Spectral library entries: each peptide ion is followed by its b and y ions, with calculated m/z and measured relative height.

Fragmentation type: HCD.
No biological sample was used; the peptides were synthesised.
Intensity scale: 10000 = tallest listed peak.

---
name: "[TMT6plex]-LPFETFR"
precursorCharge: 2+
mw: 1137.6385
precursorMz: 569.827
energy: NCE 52
mz_array: [175.119, 322.187, 343.254, 350.177, 423.235, 440.307, 552.278, 587.375, 699.346, 716.418, 796.399]
intensity_array: [7798, 1500, 10000, 100, 1801, 1000, 300, 1400, 400, 700, 900]
ion: ["y1", "y2", "b1", "y5++", "y3", "b2", "y4", "b3", "y5", "b4", "y6"]

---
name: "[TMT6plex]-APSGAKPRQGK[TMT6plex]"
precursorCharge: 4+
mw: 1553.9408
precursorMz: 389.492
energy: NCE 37
mz_array: [301.207, 376.276, 407.758, 433.297, 471.806, 485.292, 507.324, 535.835, 542.314, 561.356, 579.351, 613.351, 627.878]
intensity_array: [7002, 2200, 10000, 1100, 2200, 1100, 1400, 2500, 2200, 1400, 1801, 600, 500]
ion: ["b1", "y1", "y5++", "y2", "y6++", "b3", "y7++", "y8++", "b4", "y3", "y9++", "b5", "y10++"]

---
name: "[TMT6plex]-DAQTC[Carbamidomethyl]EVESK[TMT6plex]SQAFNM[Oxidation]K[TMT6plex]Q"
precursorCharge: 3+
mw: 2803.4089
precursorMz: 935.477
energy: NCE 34
mz_array: [147.076, 345.197, 416.234, 504.334, 544.293, 645.341, 765.413, 803.911, 805.371, 821.953, 847.427, 886.474, 911.456, 912.481, 934.414, 946.975, 1020.509, 1033.482, 1077.531, 1162.525, 1198.609, 1249.557]
intensity_array: [1200, 10000, 3601, 3601, 5498, 2500, 1000, 3401, 1801, 800, 3701, 1500, 3201, 1300, 4199, 2800, 1400, 2500, 2800, 1899, 1899, 1000]
ion: ["y1", "b1", "b2", "y2", "b3", "b4", "y4", "b10++", "b5", "y10++", "b11++", "y11++", "b12++", "y5", "b6", "b13++", "b14++", "b7", "b15++", "b8", "y8", "b9"]

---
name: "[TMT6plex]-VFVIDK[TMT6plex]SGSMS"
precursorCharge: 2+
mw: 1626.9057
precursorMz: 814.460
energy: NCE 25
mz_array: [329.239, 476.307, 575.375, 580.876, 624.392, 652.903, 688.460, 696.419, 761.939, 803.486, 825.434, 940.461, 1053.545, 1152.613, 1299.682]
intensity_array: [10000, 3401, 4099, 3101, 2800, 1899, 2200, 3999, 9199, 8398, 8501, 1700, 1801, 1100, 2700]
ion: ["b1", "b2", "b3", "b6++", "b7++", "b8++", "b4", "b9++", "b10++", "b5", "y6", "y7", "y8", "y9", "y10"]